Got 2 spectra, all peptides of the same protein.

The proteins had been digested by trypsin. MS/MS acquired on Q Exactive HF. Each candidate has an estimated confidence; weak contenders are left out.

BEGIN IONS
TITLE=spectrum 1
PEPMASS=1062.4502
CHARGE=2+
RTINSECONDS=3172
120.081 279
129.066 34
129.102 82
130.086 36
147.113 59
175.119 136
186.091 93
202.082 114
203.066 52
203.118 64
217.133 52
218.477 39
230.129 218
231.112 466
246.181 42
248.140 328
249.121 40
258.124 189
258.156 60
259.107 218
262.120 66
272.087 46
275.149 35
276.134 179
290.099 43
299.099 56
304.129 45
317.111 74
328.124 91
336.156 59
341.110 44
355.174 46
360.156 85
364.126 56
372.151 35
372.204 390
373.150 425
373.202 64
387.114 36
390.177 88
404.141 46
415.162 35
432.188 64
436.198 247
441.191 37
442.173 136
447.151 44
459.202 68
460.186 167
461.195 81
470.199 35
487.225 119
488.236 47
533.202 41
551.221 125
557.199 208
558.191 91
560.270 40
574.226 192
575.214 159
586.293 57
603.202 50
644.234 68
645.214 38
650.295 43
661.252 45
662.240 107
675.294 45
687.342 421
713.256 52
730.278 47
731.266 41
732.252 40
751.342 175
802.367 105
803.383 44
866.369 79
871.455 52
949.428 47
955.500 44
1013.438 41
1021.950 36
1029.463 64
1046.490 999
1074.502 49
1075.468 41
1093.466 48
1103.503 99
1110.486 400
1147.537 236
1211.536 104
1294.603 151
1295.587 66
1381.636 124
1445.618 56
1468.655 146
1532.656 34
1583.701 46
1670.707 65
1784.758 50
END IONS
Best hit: QFNSDSSFTPFDTVN[Deamidated]NM[Oxidation]R
P(correct): 99%
Fragment annotation:
1046.490 y9-CH4SO
373.150 b3-NH3
687.342 y6-CH4SO
1110.486 y9
248.140 a2
120.081 imm F
436.198 y3
1147.537 y10-CH4SO
259.107 b2-NH3
574.226 b5-H2O
258.124 b2-H2O
276.134 b2
751.342 y6
460.186 b4-NH3
575.214 b5-NH3
1294.603 y11-CH4SO
175.119 y1
551.221 y4
1381.636 y12-CH4SO
487.225 y4-CH4SO
662.240 b6-NH3
802.367 y7-CH4SO
1211.536 y10
390.177 b3
360.156 int(PFD)
866.369 y7
317.111 int(NSD)
459.202 b4-H2O
1670.707 b15-H2O
258.156 y2-CH4SO
336.156 int(SFT)
586.293 y5-CH4SO
299.099 int(NSD-H2O)
1784.758 b16-H2O
1093.466 b10-H2O
272.087 int(SDS-H2O)
1583.701 y14-CH4SO
404.141 int(NSDS)
675.294 int(PFDTVN[Deamidated])
661.252 b6-H2O
290.099 int(SDS)
650.295 y5
1013.438 y8
560.270 int(PFDTV)
1532.656 y13

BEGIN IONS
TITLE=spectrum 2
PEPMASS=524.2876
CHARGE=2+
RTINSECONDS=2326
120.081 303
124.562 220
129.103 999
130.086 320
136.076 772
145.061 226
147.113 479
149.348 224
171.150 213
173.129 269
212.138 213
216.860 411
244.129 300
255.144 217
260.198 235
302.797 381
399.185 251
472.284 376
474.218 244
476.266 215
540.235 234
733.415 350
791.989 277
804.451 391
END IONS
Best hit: SGVAGSLDTIK
P(correct): 99%
Fragment annotation:
129.103 y1-H2O
147.113 y1
804.451 y8
733.415 y7
130.086 y1-NH3
244.129 b3
260.198 y2
145.061 b2
476.266 y4

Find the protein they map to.
chitinase (AFUA_3G07160, A4D9F7, Aspergillus fumigatus).

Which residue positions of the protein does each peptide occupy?
QFNSDSSFTPFDTVNNMR (53-70), SGVAGSLDTIK (215-225).

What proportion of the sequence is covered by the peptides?
They account for 29 of the protein's 426 residues (7%).